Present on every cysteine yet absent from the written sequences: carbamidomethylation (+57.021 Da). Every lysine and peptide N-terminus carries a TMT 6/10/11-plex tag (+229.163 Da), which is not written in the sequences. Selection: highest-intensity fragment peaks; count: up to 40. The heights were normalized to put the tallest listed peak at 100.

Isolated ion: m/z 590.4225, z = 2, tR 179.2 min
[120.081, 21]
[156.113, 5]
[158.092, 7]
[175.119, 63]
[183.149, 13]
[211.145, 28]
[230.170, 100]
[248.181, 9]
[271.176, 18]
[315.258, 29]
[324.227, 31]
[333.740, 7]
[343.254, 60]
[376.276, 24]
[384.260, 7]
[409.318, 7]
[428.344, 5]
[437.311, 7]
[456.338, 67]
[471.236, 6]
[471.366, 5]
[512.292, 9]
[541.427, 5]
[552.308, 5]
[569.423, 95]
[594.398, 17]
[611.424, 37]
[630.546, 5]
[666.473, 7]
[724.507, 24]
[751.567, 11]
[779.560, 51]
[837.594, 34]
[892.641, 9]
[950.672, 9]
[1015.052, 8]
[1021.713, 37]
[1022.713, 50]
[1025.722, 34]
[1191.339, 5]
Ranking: {"LLLPLLLR": "80%", "ILLPLLLR": "15%"}
Peak assignments for the leading candidate: {"tag ion": 230.17, "b3": 569.42, "b2": 456.34, "y1": 175.12, "b1": 343.25, "b5": 779.56, "y5": 611.42, "y7": 837.59, "internal LLP": 324.23, "a1": 315.26, "internal LP": 211.15, "y6": 724.51, "y2-NH3": 271.18, "y5-NH3": 594.40, "internal LP-CO": 183.15, "a5": 751.57, "b6": 892.64, "y3-NH3": 384.26, "y1-NH3": 158.09, "b4": 666.47, "internal LLPL": 437.31, "a2": 428.34, "a3": 541.43}

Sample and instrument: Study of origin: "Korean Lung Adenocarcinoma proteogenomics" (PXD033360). Sample source (organism): Homo sapiens. Cryo-pulverized tissue lysed in 8 M urea, reduced, alkylated, LysC/trypsin digested, TMT 10-plex labelled, high-pH reversed-phase fractionated (24 fractions), nanoLC C18 50 cm, 180 min gradient, Q Exactive DDA HCD. Recorded for this sample: material: lung tissue; clinical group: never-smoker lung adenocarcinoma without EGFR or ALK alteration; extract: tryptic peptides, high-pH reversed-phase fraction, global proteome; fraction: 23. Digestion protease: trypsin. Which instrument and fragmentation? Q Exactive and HCD.